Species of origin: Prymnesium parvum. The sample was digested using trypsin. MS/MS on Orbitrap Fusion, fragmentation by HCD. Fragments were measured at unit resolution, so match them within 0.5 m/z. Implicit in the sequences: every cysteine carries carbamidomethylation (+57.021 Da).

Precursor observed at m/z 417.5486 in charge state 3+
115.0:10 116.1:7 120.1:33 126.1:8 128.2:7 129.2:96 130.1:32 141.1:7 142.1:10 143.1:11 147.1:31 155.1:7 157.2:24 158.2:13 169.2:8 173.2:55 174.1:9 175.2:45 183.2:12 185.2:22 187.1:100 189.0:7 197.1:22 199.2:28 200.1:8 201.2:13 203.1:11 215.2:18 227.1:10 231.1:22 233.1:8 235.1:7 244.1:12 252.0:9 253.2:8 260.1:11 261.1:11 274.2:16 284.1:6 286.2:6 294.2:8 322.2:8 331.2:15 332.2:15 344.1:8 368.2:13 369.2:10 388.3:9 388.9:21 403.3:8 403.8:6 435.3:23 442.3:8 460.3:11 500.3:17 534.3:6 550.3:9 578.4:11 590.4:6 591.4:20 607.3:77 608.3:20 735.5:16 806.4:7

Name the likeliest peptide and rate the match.
  TIDDAKGDIFR	confident

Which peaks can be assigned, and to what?
187.1 a2, 607.3 y5, 175.2 y1, 120.1 immonium F, 435.3 y3, 608.3 y5+i, 215.2 b2, 735.5 y6, 368.2 y6²⁺, 550.3 y4, 322.2 y2, 806.4 y7, 403.8 y7²⁺, 590.4 y5-NH3

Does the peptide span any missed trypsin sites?
1, C-terminal to K6.

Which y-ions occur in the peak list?
y1, y2, y3, y4, y5, y6 and y7.